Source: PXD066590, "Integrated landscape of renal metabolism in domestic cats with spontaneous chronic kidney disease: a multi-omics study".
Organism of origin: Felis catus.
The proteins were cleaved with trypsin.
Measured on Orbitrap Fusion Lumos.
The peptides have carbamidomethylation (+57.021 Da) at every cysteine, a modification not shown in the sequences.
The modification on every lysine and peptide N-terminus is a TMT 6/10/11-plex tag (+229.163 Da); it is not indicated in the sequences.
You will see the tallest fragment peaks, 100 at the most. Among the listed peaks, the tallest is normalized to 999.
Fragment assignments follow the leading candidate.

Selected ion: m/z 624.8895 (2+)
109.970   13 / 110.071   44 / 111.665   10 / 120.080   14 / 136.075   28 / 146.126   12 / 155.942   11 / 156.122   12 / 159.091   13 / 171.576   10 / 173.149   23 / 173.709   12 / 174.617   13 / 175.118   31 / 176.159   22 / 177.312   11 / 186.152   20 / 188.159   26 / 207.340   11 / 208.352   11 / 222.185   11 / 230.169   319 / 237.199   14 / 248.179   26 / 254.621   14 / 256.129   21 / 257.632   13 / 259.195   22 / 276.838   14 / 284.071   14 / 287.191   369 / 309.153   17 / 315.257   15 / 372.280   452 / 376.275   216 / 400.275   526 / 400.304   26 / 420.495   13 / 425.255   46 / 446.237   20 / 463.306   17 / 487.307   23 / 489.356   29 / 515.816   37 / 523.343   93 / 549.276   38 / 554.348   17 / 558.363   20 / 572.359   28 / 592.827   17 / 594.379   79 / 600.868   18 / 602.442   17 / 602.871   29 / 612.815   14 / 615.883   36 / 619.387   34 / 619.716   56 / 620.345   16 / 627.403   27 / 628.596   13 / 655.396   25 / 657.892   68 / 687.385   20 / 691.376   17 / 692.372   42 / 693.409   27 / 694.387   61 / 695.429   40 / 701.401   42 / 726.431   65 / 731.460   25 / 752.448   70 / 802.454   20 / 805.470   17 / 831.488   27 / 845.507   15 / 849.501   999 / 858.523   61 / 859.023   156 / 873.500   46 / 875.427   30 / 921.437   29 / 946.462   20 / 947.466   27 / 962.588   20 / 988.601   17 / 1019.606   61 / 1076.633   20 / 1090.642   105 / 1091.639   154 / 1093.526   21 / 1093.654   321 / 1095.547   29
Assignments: {"376.28": "y1 +K", "523.34": "y2 +F", "594.38": "y3 +A", "695.43": "y4 +T", "752.45": "y5 +G", "849.50": "y6 +P", "425.26": "y6^2+", "962.59": "y7 +I", "287.19": "b1 +G", "400.28": "b2 +I", "554.35": "b4 +PG", "655.40": "b5 +T", "726.43": "b6 +A", "873.50": "b7 +F", "831.49": "y6-18", "259.20": "a1", "372.28": "a2", "627.40": "a5", "845.51": "a7", "615.88": "parent-18^2+", "256.13": "internal PGT", "120.08": "immonium F", "230.17": "cleaved tag"}
Matches:
1. GIPGTAFK - 0.99
Modified residues: only the fixed ones
Precursor mass error: +0.1 ppm
Backbone bonds with an ion: 7 of 7
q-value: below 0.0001
Organism: Felis catus
Precursor neutral mass: 1247.764 Da